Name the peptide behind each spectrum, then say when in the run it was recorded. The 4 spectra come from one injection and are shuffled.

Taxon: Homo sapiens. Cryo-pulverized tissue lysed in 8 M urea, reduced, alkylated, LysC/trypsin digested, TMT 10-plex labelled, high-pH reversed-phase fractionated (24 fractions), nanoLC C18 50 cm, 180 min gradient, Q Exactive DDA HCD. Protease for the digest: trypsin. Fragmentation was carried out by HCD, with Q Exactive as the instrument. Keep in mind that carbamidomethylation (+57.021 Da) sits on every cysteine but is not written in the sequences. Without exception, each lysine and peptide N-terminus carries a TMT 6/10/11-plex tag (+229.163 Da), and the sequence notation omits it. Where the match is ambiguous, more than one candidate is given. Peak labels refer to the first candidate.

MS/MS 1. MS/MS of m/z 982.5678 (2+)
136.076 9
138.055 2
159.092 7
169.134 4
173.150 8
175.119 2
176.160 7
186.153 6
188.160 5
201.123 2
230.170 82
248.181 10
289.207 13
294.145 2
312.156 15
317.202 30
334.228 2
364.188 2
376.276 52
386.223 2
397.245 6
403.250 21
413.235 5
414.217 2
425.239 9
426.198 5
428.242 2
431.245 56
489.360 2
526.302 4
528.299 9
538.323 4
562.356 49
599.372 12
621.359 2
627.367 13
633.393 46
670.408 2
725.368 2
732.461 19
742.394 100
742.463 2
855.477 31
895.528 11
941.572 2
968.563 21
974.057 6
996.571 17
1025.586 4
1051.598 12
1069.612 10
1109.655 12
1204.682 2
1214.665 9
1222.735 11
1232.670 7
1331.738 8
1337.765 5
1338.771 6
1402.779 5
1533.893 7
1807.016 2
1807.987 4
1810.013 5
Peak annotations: b5 = 742.394, whole tag = 230.170, b2 = 431.245, y1 = 376.276, y2 = 562.356, y3 = 633.393, b6 = 855.477, b1 = 317.202, a2 = 403.250, b7 = 968.563, y4 = 732.461, y6 = 996.571, internal PVD = 312.156, a1 = 289.207, b4 = 627.367, b8-18 = 1051.598, y7 = 1109.655, a4 = 599.372, y8 = 1222.735, y5 = 895.528, b8 = 1069.612, Y immonium = 136.076, b3 = 528.299, internal PVDI = 425.239, b9-18 = 1214.665, b10 = 1331.738, y11 = 1533.893, W immonium = 159.092, b9 = 1232.670, y9 13C = 1338.771, p-17(2+) = 974.057, b11 = 1402.779, y9 = 1337.765, b2-18 = 413.235, internal NPVD = 426.198, internal PVDIL = 538.323, b5-17 = 725.368, a9 = 1204.682, b2-17 = 414.217, internal TYV = 364.188
Likeliest peptide: SNPVDILTYVAWK 0.99
tR = 177.6 min

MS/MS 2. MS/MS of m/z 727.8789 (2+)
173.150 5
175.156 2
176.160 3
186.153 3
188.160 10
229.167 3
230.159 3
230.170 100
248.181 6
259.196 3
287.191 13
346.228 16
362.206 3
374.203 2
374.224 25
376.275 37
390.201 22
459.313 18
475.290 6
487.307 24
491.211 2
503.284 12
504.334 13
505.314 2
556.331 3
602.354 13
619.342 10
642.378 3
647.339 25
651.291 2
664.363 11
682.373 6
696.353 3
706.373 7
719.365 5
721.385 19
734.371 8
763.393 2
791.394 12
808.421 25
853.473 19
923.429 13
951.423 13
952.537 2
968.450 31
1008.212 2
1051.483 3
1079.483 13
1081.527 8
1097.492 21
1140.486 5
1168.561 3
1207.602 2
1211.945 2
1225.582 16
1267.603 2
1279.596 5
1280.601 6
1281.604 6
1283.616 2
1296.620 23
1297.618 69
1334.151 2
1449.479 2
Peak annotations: whole tag = 230.170, y1 = 376.275, y6 = 968.450, y5 = 808.421, b2 = 374.224, b4 = 647.339, b3 = 487.307, y4 = 721.385, a3 = 459.313, a2 = 346.228, y2 = 504.334, a7 = 923.429, b1 = 287.191, b7 = 951.423, b8 = 1079.483, b6 = 791.394, y3 = 664.363, a4 = 619.342, b5 = 734.371, y7 = 1081.527, a5 = 706.373, p-17(2+) = 719.365, a1 = 259.196, y8 = 1168.561, a8 = 1051.483, a6 = 763.393
Likeliest peptide: GSLCSGCQK 0.99
tR = 91.6 min

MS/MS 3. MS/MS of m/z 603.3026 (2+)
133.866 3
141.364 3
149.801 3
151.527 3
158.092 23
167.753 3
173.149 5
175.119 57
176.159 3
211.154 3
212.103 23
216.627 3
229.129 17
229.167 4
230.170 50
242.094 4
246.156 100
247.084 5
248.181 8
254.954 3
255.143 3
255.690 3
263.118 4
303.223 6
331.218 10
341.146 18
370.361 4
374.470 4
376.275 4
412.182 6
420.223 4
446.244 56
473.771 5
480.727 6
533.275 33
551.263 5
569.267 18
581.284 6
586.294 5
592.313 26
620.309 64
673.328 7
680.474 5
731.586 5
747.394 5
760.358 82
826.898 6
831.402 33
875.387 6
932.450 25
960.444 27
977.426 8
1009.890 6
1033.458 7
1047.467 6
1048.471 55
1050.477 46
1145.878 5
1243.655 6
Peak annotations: y2 = 246.156, y7 = 760.358, b4 = 620.309, y1 = 175.119, b2 = 446.244, whole tag = 230.170, b6 = 831.402, b3 = 533.275, b7 = 960.444, a4 = 592.313, a7 = 932.450, internal PN = 212.103, y1-17 = 158.092, internal PNQ[Deamidated] = 341.146, y5-17 = 569.267, y2-17 = 229.129, b1 = 331.218, y6 = 673.328, internal PNQ[Deamidated]A = 412.182, y8 = 875.387, a1 = 303.223, y5 = 586.294
Likeliest peptide: TDSSPNQ[Deamidated]AR 0.99
tR = 62.8 min

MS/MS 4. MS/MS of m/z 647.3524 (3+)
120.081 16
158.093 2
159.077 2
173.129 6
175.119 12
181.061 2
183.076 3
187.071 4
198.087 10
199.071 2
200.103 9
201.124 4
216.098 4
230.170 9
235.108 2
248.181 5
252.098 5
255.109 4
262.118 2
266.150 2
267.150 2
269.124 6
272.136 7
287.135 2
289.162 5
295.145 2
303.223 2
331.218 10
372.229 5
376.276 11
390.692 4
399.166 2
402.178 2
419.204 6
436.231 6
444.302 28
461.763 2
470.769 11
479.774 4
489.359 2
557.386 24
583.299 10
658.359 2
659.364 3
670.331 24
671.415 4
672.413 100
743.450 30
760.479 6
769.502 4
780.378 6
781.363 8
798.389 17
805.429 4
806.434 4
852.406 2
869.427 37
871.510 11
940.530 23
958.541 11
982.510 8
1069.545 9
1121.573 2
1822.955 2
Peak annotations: b4 = 672.413, y7 = 869.427, b5 = 743.450, b2 = 444.302, y5 = 670.331, b3 = 557.386, b7-18 = 940.530, y6 = 798.389, F immonium = 120.081, y1 = 175.119, b7 = 958.541, b6 = 871.510, y4 = 583.299, b1 = 331.218, internal QS-18 = 198.087, y9 = 1069.545, internal AQ = 200.103, whole tag = 230.170, y6-17 = 781.363, y8 = 982.510, y2-17 = 272.136, internal SL-28 = 173.129, y6-18 = 780.378, internal AQS-18 = 269.124, y3 = 436.231, y3-17 = 419.204, y2 = 289.162, internal QS = 216.098, internal DA = 187.071, y6-18(2+) = 390.692, internal SL = 201.124, y1-17 = 158.093, internal AQS = 287.135, y7-17 = 852.406, a1 = 303.223, internal SF = 235.108, internal DA-28 = 159.077, internal FF-28 = 267.150, internal FN = 262.118, internal FF = 295.145
Likeliest peptide: TLLDAQSLAQSFFNR 0.99
tR = 177.2 min